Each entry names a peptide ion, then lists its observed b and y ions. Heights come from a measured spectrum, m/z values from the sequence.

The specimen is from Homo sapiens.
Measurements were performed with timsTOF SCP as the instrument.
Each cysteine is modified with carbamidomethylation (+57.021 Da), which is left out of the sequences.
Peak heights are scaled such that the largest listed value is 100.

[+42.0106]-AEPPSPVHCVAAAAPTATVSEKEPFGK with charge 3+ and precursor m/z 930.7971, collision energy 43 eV
243.098/74 <b2>
340.150/92 <b3>
448.255/38 <y4>
561.295/100 <y10++>
577.298/71 <y5>
594.279/94 <b11++>
596.814/93 <y11++>
629.798/71 <b12++>
647.338/36 <y12++>
665.316/73 <b13++>
695.864/64 <y13++>
705.393/33 <y6>
766.901/15 <y15++>
935.462/7 <b19++>
967.488/78 <y19++>
1020.536/17 <y9>
1121.584/58 <y10>
1134.078/44 <y22++>
1274.647/29 <y25++>
1293.668/32 <y12>
1390.721/62 <y13>

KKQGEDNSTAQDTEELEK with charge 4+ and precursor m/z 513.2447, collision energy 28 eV
389.239/93 <y3>
518.282/41 <y4>
530.257/41 <b10++>
571.320/92 <b5>
594.286/69 <b11++>
647.325/62 <y5>
686.347/83 <b6>
748.372/100 <y6>
800.390/60 <b7>
863.399/60 <y7>
887.422/87 <b8>
991.458/62 <y8>

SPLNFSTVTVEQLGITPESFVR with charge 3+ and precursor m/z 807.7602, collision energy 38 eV
367.695/71 <y6++>
418.219/83 <y7++>
559.287/25 <b5>
646.320/5 <b6>
734.383/86 <y6>
737.899/65 <y13++>
835.431/59 <y7>
846.436/45 <b8>
948.515/100 <y8>
1005.531/13 <y18++>
1005.536/32 <y9>
1046.552/50 <b10>
1118.620/44 <y10>
1175.594/19 <b11>
1375.722/18 <y12>

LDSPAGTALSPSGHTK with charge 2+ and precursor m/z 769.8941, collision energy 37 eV
229.118/61 <b2>
316.150/100 <b3>
484.240/96 <b5>
541.262/56 <b6>
626.326/84 <y6>
642.309/81 <b7>
713.346/81 <b8>
713.358/69 <y7>
826.430/28 <b9>
826.442/65 <y8>
897.479/70 <y9>
913.463/54 <b10>
998.527/37 <y10>
1055.548/45 <y11>
1126.585/32 <y12>

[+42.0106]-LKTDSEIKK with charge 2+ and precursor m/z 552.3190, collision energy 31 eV
275.208/54 <y2>
388.292/35 <y3>
500.271/95 <b4>
517.334/46 <y4>
587.304/55 <b5>
716.346/100 <b6>
829.430/42 <b7>
957.525/36 <b8>

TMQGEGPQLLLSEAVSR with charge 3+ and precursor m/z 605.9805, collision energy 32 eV
361.154/47 <b3>
361.219/66 <y3>
418.175/66 <b4>
432.257/55 <y4>
561.299/100 <y5>
604.240/51 <b6>
648.331/6 <y6>
701.292/38 <b7>
761.415/40 <y7>
829.351/68 <b8>
874.499/51 <y8>
1055.519/7 <b10>

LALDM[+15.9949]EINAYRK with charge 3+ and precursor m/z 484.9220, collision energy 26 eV
298.213/77 <b3>
382.724/90 <y6++>
447.246/8 <y7++>
466.277/99 <y3>
520.763/90 <y8++>
537.314/89 <y4>
578.277/100 <y9++>
634.819/91 <y10++>
651.357/93 <y5>
670.337/79 <y11++>
689.317/56 <b6>
764.441/18 <y6>
893.484/82 <y7>
1155.546/47 <y9>

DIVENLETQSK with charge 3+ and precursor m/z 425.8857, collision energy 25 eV
229.118/47 <b2>
410.214/66 <y7++>
474.735/100 <y8++>
524.269/58 <y9++>
592.294/68 <y5>
705.378/46 <y6>
819.421/53 <y7>
948.463/42 <y8>

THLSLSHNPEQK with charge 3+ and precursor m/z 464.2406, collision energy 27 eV
239.114/35 <b2>
275.171/17 <y2>
352.198/51 <b3>
376.688/48 <y6++>
388.706/46 <b7++>
404.214/20 <y3>
420.204/34 <y7++>
439.230/28 <b4>
445.728/69 <b8++>
476.746/21 <y8++>
494.254/30 <b9++>
501.267/100 <y4>
520.262/64 <y9++>
552.314/17 <b5>
558.775/29 <b10++>
576.804/28 <y10++>
615.310/73 <y5>
622.805/28 <b11++>
639.346/31 <b6>
752.369/30 <y6>
776.405/17 <b7>
839.401/31 <y7>
890.448/21 <b8>
952.485/16 <y8>

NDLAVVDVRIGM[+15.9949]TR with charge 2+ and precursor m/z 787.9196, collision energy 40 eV
343.161/89 <b3>
414.198/90 <b4>
513.267/77 <b5>
593.308/62 <y5>
612.335/8 <b6>
727.362/66 <b7>
848.477/100 <y7>

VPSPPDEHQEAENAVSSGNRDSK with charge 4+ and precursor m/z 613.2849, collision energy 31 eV
284.160/54 <b3>
425.704/100 <y8++>
494.230/74 <b9++>
558.751/49 <b10++>
658.791/47 <b12++>
676.337/35 <y6>
763.369/11 <y7>
850.401/43 <y8>
987.453/40 <b9>
1083.986/57 <y20++>